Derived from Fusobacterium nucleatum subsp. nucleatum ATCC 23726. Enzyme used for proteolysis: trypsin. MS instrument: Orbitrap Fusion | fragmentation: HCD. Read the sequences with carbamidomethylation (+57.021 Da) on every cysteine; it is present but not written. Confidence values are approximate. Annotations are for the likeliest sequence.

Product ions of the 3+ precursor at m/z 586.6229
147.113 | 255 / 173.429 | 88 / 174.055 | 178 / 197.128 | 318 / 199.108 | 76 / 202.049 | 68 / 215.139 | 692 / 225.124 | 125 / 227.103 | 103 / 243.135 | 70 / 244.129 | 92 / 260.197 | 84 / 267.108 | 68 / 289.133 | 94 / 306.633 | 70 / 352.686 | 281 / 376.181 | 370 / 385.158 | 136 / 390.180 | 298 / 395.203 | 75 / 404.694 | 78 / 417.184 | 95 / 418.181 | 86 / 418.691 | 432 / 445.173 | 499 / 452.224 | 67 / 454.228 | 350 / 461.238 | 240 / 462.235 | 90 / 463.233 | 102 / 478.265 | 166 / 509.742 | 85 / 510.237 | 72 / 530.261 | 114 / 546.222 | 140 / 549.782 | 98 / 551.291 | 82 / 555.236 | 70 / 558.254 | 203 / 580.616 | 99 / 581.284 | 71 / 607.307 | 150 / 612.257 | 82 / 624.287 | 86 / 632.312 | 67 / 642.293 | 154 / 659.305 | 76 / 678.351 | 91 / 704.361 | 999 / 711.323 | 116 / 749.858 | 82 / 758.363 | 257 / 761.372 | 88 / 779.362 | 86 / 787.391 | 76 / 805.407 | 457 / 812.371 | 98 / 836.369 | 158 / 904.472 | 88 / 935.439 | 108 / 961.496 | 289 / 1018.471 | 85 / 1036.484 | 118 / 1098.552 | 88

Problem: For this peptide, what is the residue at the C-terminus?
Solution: It is lysine (K).

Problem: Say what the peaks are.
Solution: 704.361 [y5], 215.139 [a2], 445.173 [internal PEW(+31.99)], 805.407 [y6], 418.691 [b7-H2O^2], 390.180 [b6-H2O^2], 961.496 [y8], 352.686 [y5^2], 758.363 [y12^2], 147.113 [y1], 461.238 [y3-NH3], 558.254 [internal PEW(+31.99)I], 478.265 [y3], 836.369 [b7-H2O], 642.293 [b5-H2O], 607.307 [y4], 546.222 [internal TPEW(+31.99)], 385.158 [b3-H2O], 225.124 [b2-H2O], 1036.484 [b9-H2O], 935.439 [b8-H2O], 227.103 [internal PE], 580.616 [precursor-H2O^3], 549.782 [y9^2], 289.133 [internal CK], 678.351 [y11^2], 904.472 [y7], 1098.552 [y9], 260.197 [y2], 749.858 [y12-NH3^2], 787.391 [y6-H2O], 199.108 [internal TP], 395.203 [internal KEH], 555.236 [internal CKEH], 243.135 [b2], 267.108 [internal EH], 452.224 [internal KEHG]

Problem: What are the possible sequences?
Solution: ELCKEHGVTPEW(+31.99)IK
Match confidence: strong, 90%